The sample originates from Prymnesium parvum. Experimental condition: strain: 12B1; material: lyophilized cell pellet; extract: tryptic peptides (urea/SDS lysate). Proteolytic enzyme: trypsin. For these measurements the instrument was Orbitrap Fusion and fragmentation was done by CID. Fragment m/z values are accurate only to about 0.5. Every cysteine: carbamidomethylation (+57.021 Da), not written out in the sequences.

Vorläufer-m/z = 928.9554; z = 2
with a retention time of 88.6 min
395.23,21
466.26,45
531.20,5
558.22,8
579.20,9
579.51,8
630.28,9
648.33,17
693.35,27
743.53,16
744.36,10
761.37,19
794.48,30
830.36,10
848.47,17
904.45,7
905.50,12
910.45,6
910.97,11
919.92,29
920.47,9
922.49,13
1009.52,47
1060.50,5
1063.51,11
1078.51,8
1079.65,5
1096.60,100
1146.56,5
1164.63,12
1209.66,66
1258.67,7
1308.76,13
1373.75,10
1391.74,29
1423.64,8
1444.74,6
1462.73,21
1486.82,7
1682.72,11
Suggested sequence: GQTFDVLSSQTNIAGYR (confidence 0.99)
Molecular formula: C80H125N23O28 | Theoretical neutral mass: 1855.9064 Da | Error: -5.5 ppm | Bond coverage: 12 of 16 | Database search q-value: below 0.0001 | Protein: NAD(P) transhydrogenase, mitochondrial (AB1Y20_001722, A0AB34K939)
What each peak is:
| m/z | ion |
|---|---|
| 395.23 | y3 |
| 466.26 | y4 |
| 579.20 | y5 |
| 693.35 | y6 |
| 794.48 | y7 |
| 922.49 | y8 |
| 1009.52 | y9 |
| 1096.60 | y10 |
| 1209.66 | y11 |
| 1308.76 | y12 |
| 1423.64 | y13 |
| 648.33 | b6 |
| 761.37 | b7 |
| 848.47 | b8 |
| 1063.51 | b10 |
| 1164.63 | b11 |
| 1391.74 | b13 |
| 1462.73 | b14 |
| 1682.72 | b16 |
| 904.45 | y8-H2O |
| 905.50 | y8-NH3 |
| 1078.51 | y10-H2O |
| 531.20 | b5-H2O |
| 630.28 | b6-H2O |
| 743.53 | b7-H2O |
| 830.36 | b8-H2O |
| 1146.56 | b11-H2O |
| 1373.75 | b13-H2O |
| 1444.74 | b14-H2O |
| 919.92 | p-H2O(2+) |
| 1079.65 | y10-H2O M+1 |